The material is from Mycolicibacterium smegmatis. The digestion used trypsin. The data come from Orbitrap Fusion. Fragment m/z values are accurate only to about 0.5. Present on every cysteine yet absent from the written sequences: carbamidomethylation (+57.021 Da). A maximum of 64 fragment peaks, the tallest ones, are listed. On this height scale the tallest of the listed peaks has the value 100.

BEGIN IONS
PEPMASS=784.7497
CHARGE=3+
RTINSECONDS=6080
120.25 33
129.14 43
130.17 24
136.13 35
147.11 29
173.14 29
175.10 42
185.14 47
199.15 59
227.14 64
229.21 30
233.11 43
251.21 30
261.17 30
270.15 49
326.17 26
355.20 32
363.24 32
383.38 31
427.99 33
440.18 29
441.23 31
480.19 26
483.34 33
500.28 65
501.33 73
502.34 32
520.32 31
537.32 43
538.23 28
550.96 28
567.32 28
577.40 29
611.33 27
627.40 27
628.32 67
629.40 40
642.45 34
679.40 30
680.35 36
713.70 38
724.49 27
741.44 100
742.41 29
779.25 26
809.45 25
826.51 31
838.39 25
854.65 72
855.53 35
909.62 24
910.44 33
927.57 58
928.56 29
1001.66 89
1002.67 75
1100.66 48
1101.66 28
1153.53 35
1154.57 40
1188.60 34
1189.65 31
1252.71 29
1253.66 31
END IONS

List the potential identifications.
1) EGELHLFTPEVVFLLQHSTR 0.99

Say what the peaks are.
y1 = 175.10; y3 = 363.24; y4 = 500.28; y5 = 628.32; y6 = 741.44; y7 = 854.65; y8 = 1001.66; y8++ = 501.33; y9 = 1100.66; y9++ = 550.96; y12++ = 713.70; b6 = 679.40; b7 = 826.51; b10 = 1153.53; b10++ = 577.40; b11 = 1252.71; y5-NH3 = 611.33; y6-NH3 = 724.49; b7-NH3 = 809.45; immonium F = 120.25; y6 isotope = 742.41; y7 isotope = 855.53; y9 isotope = 1101.66

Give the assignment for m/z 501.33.
m/z 501.33 is assigned as y8++, that is, the last 8 residues (FLLQHSTR), charge 2+.

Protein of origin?
Ferredoxin-dependent glutamate synthase 1 (MSMEG_3225, A0QXA1), residues 813 to 832.